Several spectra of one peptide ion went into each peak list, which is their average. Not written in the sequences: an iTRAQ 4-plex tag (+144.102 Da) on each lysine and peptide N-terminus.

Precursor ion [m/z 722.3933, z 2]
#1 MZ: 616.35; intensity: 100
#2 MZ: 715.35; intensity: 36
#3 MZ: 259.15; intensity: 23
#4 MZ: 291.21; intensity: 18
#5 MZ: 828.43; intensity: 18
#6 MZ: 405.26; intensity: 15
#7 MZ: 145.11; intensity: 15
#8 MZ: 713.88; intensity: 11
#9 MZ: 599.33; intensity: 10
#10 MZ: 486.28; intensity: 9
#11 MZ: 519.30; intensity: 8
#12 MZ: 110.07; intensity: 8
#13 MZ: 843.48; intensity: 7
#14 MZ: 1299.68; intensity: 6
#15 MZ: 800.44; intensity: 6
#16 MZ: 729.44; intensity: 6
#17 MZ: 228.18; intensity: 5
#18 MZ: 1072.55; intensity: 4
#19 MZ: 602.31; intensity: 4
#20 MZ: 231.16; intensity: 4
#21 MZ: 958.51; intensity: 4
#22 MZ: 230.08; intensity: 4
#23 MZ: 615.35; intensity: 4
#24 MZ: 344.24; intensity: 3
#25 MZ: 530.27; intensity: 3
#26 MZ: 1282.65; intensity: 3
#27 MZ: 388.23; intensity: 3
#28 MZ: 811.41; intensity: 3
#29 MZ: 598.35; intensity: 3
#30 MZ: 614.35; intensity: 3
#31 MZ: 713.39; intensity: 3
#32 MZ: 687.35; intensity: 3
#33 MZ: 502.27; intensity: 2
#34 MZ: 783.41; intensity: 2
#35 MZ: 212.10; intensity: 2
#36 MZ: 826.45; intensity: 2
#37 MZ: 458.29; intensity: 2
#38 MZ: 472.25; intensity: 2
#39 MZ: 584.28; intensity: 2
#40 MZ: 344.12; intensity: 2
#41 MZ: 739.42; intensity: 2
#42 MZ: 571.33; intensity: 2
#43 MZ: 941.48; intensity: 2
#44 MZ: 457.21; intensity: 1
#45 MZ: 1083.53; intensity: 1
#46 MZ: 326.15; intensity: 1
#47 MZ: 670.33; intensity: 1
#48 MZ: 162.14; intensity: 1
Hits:
  NLNDNIPNNK: 99%
Mods: only the fixed ones
Monoisotopic mass: 1442.7721 Da
Share of listed intensity explained: 88%
Backbone bonds with an ion: 9 of 9
Stretches of unproven order: none
Fragment assignments: y4 at 616.35, b5 at 715.35, b1 at 259.15, y1 at 291.21, b6 at 828.43, y2 at 405.26, tag ion at 145.11, precursor-NH3++ at 713.88, y4-NH3 at 599.33, b3 at 486.28, y3 at 519.30, y6 at 843.48, a6 at 800.44, y5 at 729.44, y8 at 1072.55, a1 at 231.16, y7 at 958.51, ND internal at 230.08, a2 at 344.24, y2-NH3 at 388.23, b6-NH3 at 811.41, y4-H2O at 598.35, precursor-H2O++ at 713.39, a5 at 687.35, y3-NH3 at 502.27, PN internal at 212.10, y6-NH3 at 826.45, a3 at 458.29, b4-NH3 at 584.28, NDN internal at 344.12, y7-NH3 at 941.48, LNDN internal at 457.21, PNN internal at 326.15

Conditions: Sampled organism(s): Plasmodium falciparum. The fragmentation method was HCD.